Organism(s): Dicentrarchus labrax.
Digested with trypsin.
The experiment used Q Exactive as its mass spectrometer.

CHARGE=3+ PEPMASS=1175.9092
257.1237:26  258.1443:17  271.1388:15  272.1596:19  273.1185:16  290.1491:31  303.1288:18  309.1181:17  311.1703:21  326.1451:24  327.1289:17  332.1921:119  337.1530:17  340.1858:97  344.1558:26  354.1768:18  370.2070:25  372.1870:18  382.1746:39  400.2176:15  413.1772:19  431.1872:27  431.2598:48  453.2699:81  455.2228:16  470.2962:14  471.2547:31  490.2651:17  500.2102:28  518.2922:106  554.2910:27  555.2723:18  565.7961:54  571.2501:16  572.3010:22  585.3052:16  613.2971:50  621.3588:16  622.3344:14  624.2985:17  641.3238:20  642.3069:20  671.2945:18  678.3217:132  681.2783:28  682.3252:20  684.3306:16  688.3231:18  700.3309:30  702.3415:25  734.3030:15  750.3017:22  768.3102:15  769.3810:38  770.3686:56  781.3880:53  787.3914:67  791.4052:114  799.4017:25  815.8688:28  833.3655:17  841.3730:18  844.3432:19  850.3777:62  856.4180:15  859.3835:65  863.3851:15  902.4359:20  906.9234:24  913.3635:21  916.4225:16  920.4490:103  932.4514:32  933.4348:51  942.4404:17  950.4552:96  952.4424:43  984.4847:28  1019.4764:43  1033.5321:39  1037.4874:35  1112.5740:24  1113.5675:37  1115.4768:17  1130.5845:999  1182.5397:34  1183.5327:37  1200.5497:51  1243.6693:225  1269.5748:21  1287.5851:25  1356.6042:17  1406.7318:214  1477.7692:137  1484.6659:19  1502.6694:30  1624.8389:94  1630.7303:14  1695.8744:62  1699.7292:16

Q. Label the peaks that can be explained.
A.
257.1237 int. QQ
258.1443 y2-NH3+
271.1388 int. VGN
272.1596 int. SLA
273.1185 int. GNT
290.1491 int. AFA
303.1288 int. SSQ
326.1451 int. SQQ-H2O
332.1921 y3+
340.1858 int. PLE
344.1558 int. SQQ
370.2070 b4+
372.1870 int. VGNT
382.1746 int. FAY
400.2176 int. QSLA
431.1872 int. SSQQ
431.2598 y4+
453.2699 int. LPLE
471.2547 b5+
518.2922 y5+
554.2910 b6-H2O+
555.2723 b6-NH3+
565.7961 y10++
572.3010 b6+
613.2971 int. PLELC[Carbamidomethyl]
622.3344 y11++
641.3238 b7-H2O+
642.3069 b7-NH3+
678.3217 y6+
700.3309 int. PLELC[Carbamidomethyl]S
769.3810 b9-H2O+
770.3686 b9-NH3+
787.3914 b9+
791.4052 y7+
902.4359 y8-H2O+
920.4490 y8+
932.4514 b10-H2O+
933.4348 b10-NH3+
950.4552 b10+
1019.4764 b11-H2O+
1033.5321 y9+
1037.4874 b11+
1112.5740 y10-H2O+
1113.5675 y10-NH3+
1130.5845 y10+
1182.5397 b12-H2O+
1183.5327 b12-NH3+
1200.5497 b12+
1243.6693 y11+
1269.5748 b13-H2O+
1287.5851 b13+
1356.6042 b14-H2O+
1406.7318 y12+
1477.7692 y13+
1484.6659 b15-H2O+
1502.6694 b15+
1624.8389 y14+
1630.7303 b16+
1695.8744 y15+

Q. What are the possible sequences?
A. VVGNTTSGAYSYSSQQSLAFAYLPLELC[Carbamidomethyl]SVGQK
Confidence: 99%

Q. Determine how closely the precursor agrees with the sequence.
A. Error in ppm: -2.1 (calculated m/z 1175.9117).

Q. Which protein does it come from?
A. Dimethylglycine dehydrogenase, mitochondrial (dmgdh, A0A8C4DC00), residues 801 to 833.